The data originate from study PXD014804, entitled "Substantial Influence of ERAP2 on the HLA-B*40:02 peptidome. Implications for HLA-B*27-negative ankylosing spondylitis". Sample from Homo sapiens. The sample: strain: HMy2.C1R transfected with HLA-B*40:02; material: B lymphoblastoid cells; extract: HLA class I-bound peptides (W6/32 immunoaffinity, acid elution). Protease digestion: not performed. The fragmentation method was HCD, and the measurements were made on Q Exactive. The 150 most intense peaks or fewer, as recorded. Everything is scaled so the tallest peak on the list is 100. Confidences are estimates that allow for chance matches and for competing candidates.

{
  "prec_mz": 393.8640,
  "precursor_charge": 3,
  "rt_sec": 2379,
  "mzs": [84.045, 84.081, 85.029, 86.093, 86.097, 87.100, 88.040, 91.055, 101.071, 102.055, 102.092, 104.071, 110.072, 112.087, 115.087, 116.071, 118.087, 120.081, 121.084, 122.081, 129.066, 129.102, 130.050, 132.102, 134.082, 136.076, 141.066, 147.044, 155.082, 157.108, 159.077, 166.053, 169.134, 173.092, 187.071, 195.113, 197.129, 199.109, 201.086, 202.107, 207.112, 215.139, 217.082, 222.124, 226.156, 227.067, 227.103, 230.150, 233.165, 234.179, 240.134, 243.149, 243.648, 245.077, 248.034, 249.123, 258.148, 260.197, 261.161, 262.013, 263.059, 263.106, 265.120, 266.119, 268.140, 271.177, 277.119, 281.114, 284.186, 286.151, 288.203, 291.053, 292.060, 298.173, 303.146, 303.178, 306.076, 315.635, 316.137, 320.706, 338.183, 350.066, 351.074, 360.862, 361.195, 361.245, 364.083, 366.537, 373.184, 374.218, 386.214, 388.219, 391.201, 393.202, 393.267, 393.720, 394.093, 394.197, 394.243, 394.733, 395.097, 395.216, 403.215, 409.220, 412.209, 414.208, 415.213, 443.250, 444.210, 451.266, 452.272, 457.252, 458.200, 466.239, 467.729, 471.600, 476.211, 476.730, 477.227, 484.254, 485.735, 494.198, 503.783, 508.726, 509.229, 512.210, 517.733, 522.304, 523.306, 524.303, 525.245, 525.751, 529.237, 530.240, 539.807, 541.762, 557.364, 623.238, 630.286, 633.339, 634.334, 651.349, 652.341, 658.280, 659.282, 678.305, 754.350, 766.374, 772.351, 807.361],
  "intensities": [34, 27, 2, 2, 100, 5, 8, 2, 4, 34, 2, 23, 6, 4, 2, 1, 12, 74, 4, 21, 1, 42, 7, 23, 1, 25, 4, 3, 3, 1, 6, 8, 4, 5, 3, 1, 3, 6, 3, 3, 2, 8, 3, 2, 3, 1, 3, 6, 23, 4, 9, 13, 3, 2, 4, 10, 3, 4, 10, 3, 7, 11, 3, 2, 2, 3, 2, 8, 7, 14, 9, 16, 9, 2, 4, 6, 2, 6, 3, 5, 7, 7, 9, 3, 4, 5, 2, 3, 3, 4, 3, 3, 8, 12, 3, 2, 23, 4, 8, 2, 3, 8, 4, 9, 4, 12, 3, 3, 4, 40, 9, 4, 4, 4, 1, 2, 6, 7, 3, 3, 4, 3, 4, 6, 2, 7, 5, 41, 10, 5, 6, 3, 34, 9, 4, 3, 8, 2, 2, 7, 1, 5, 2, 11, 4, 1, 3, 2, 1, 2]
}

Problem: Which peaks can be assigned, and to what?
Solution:
  132.102 y1
  288.203 y2
  451.266 y3
  522.304 y4
  651.349 y5
  766.374 y6
  286.151 b2
  414.208 b3
  529.237 b4
  265.120 b4 2+
  658.280 b5
  271.177 y2-NH3
  633.339 y5-H2O
  268.140 b2-H2O
  512.210 b4-NH3
  386.214 a3
  630.286 a5
  84.045 Imm-E-H2O
  86.097 Imm-L/I
  88.040 Imm-D
  101.071 Imm-Q
  102.055 Imm-E
  112.087 Imm-R-NH3
  136.076 Imm-Y
  87.100 Imm-L/I iso1
  415.213 b3 iso1
  452.272 y3 iso1
  523.306 y4 iso1
  530.240 b4 iso1
  659.282 b5 iso1

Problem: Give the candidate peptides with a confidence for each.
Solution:
#1 REQDEAYRL [secure, 99%]

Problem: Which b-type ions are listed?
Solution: b2, b3, b4 and b5.

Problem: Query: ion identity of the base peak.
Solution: The signal at m/z 86.097 corresponds to Imm-L/I, namely the immonium ion of leucine or isoleucine.